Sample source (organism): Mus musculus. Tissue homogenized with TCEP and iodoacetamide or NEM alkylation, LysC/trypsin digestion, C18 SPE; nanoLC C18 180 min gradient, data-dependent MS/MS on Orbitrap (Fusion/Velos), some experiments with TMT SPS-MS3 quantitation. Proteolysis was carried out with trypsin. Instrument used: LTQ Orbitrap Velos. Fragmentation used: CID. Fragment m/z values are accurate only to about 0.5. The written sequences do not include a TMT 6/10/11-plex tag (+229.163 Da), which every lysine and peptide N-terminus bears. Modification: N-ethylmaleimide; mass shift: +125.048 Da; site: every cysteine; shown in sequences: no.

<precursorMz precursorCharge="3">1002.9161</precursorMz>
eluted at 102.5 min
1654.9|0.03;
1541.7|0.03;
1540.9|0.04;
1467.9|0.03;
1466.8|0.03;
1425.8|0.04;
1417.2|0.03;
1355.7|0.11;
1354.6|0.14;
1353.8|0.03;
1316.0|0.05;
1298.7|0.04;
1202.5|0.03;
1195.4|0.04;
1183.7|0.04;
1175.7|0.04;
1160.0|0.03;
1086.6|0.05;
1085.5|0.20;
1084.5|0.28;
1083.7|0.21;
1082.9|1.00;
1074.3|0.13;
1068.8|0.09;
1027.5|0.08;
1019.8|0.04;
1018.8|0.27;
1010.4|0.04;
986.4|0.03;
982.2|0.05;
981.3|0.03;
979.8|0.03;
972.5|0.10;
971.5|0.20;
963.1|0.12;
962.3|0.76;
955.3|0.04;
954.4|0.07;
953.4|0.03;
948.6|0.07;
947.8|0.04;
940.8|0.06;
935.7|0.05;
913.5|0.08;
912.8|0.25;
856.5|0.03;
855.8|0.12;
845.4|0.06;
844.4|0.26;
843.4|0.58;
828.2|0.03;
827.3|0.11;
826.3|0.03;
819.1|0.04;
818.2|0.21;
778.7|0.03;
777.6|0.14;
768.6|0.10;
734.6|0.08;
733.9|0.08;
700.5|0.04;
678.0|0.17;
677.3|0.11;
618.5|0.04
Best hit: LKPE(+14.02)QLGDISVGNVLQPGAGAIMAR
Assignment confidence: 85%
Not ruled out: none
Mods: methylation on E4; Molecular formula: C127[13C]8H230N34[15N]2O38S; Theoretical neutral mass: 3005.7102 Da; Share of listed intensity explained: 71%; Protein match: 3-ketoacyl-CoA thiolase B, peroxisomal (Acaa1b, Q8VCH0); Precursor neutral mass: 3005.726 Da
Fragment assignments: b16(2+) at 1082.9, b14(2+) at 962.3, y9 at 843.4, y11 at 1084.5, b15(2+) at 1018.8, y9 13C at 844.4, b13(2+) at 912.8, y10 at 971.5, y11 13C at 1085.5, y14(2+) at 678.0, y14 at 1354.6, b10(2+) at 777.6, b12(2+) at 855.8, y14 13C at 1355.7, b11(2+) or y17(2+) at 827.3, b10-H2O(2+) at 768.6, y10 13C at 972.5, b9(2+) at 733.9, y19(2+) at 913.5, y10-NH3 at 954.4, y10-NH3 13C at 955.3, y12 at 1183.7, b2 at 700.5, y16 at 1540.9, b9 13C at 1467.9, b9 at 1466.8, y16 13C at 1541.7, b8 at 1353.8